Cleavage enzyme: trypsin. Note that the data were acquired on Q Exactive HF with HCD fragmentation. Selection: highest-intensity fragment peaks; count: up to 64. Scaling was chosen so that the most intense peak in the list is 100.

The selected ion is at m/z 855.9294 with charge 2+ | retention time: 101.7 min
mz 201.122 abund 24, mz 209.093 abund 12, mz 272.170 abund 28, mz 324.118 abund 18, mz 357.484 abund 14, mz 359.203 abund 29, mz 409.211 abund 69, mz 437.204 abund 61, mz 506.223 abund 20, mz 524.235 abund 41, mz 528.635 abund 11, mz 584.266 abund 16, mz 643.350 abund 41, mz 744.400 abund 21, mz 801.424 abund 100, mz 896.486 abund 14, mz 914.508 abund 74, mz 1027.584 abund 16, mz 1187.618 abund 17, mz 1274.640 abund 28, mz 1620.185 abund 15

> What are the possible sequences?
(pyro)-QPDISC(cam)ILGTGGK(ac)SPR
How sure: secure
Not ruled out: nothing close

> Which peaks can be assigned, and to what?
272.170 = y2, 359.203 = y3, 643.350 = y6, 744.400 = y7, 801.424 = y8, 914.508 = y9, 1027.584 = y10, 1187.618 = y11, 1274.640 = y12, 209.093 = b2, 324.118 = b3, 437.204 = b4, 524.235 = b5, 896.486 = y9-H2O, 506.223 = b5-H2O, 409.211 = a4, 201.122 = int(IS)

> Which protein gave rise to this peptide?
Nuclear pore complex protein Nup107 (NUP107, P57740), residues 73 to 88.

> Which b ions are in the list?
b2, b3, b4 and b5.

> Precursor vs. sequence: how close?
The calculated m/z equals 855.9276; accordingly, the error equals +2.1 ppm.